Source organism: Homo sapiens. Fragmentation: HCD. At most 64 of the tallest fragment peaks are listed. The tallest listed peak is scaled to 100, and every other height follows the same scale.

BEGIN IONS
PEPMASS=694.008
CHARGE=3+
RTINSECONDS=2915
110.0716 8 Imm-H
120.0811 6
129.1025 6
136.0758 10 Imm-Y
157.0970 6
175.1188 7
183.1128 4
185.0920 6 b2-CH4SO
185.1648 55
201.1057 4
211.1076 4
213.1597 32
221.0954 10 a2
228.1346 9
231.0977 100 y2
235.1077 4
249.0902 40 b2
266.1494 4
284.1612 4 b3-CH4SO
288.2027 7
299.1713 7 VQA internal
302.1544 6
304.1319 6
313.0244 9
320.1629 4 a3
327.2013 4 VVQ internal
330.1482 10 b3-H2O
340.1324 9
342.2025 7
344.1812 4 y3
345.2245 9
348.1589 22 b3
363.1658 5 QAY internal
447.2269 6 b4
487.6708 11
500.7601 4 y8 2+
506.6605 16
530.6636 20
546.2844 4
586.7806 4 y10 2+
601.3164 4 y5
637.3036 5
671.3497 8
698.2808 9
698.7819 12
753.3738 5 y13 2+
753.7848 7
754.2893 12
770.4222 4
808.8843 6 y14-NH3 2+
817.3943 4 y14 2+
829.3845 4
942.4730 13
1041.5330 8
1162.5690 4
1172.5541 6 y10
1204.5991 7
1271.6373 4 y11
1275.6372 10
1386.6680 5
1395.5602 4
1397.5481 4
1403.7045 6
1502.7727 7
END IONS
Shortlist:
  M(+15.99)TVVQAYVGDVHYKEIPD	confident, 99%
Molecular formula: C93H142N22O30S; Calculated mass: 2078.9983 Da; Bond coverage: 10 of 17; From protein: Plasma membrane calcium-transporting ATPase 2 (ATP2B2, Q01814); Residues: 509-526; Neutral mass: 2079.002 Da; Order taken from the database: M1-T2, A6-Y7, G9-D10, V11-Y13, K14-E15, P17-D18